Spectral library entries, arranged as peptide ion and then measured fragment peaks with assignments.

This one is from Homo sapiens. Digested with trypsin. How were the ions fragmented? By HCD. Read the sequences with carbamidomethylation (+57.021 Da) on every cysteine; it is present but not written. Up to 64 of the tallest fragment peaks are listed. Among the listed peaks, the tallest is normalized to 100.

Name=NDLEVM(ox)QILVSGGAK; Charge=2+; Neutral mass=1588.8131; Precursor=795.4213
#mass  RA [%]  label
147.114  9.7  y1+
166.088  4.3
184.073  8.0
185.057  4.5
201.125  7.7  y2-NH3+
202.084  17.3  a2+
212.068  4.6  b2-H2O+
229.120  6.7  int(DL)
230.079  92.2  b2+
243.136  21.0  int(LE)
247.113  5.6  int(VM(ox))
275.173  8.0  y3+
276.103  6.1  int(M(ox)Q)
284.127  6.5
297.158  4.0
298.142  6.8
308.127  4.7
315.168  12.1  a3+
325.153  12.6  b3-H2O+
326.136  13.3  b3-NH3+
332.196  25.9  y4+
342.205  6.8  int(LEV)
343.164  100.0  b3+
358.165  10.0  int(DLE)
375.174  5.9  int(VM(ox)Q)
376.155  4.1  int(EVM(ox))
389.188  10.3  int(M(ox)QI)
419.228  95.8  y5+
444.215  8.0  a4+
454.197  6.2  b4-H2O+
455.180  9.8  b4-NH3+
472.208  55.9  b4+
502.276  5.1  int(M(ox)QIL)
510.282  8.1  y10++
510.791  4.5
518.298  50.5  y6+
543.282  4.3  a5+
553.267  4.3  b5-H2O+
559.819  9.1  y11++
571.275  12.9  b5+
599.293  5.9
601.343  4.2
617.300  5.1
631.382  77.8  y7+
662.875  4.4
680.877  6.8
718.317  5.0  b6+
730.385  4.2
744.467  39.2  y8+
763.422  5.3  parent-CH4SO++
846.375  6.5  b7+
855.506  14.9  y9-NH3+
872.527  45.9  y9+
955.565  48.9  y10-CH4SO+
959.465  8.8  b8+
1019.563  82.5  y10+
1054.637  53.1  y11-CH4SO+
1118.634  64.7  y11+
1183.681  29.7  y12-CH4SO+
1229.666  5.3  y12-H2O+
1247.677  49.4  y12+
1296.771  5.0  y13-CH4SO+
1360.771  5.3  y13+
1361.752  4.7
$$$$
Posterior probability: 99%

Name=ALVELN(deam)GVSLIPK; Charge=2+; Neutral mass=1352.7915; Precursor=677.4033
#mass  RA [%]  label
101.072  5.3
110.072  3.1
120.081  7.1
123.080  2.5
129.102  10.9  y1-H2O+
136.076  7.1
147.113  8.1  y1+
157.133  63.0  a2+
169.097  5.6
183.149  7.5
185.128  100.0  b2+
185.165  5.2  int(LV-CO)
186.087  6.9
199.181  9.6  int(LI-CO)
201.124  16.8  int(SL)
213.160  2.5  int(LV)
215.139  2.3  int(EL-CO)
226.154  8.8  y2-H2O+
227.175  4.9  int(LI)
229.118  39.6  int(VE)
239.175  8.5
243.135  2.4  int(EL)
244.166  77.0  y2+
281.208  11.5
284.197  35.4  b3+
299.172  6.3
314.171  6.7
342.202  11.1  int(LVE)
357.251  11.5  y3+
385.245  5.1  a4+
413.238  30.5  b4+
427.254  5.9
454.230  6.8
463.724  5.6
468.248  4.4
471.286  8.4  y9++
472.239  10.8
498.328  5.4  a5+
526.321  5.1  b5+
557.368  9.9  y5+
565.844  2.6
567.314  7.1
585.323  19.8
614.376  4.6
653.329  3.0
656.435  2.9  y6+
662.898  5.9
663.392  7.4
691.318  7.4
698.406  8.8
713.455  8.1  y7+
716.416  2.9
790.457  28.0
792.471  5.1
804.397  4.6
827.444  7.5
828.480  77.4  y8+
858.394  2.4
941.566  54.2  y9+
978.981  2.4
1004.513  3.0
1070.608  40.3  y10+
1169.678  16.2  y11+
1184.549  2.5
$$$$
Posterior probability: 99%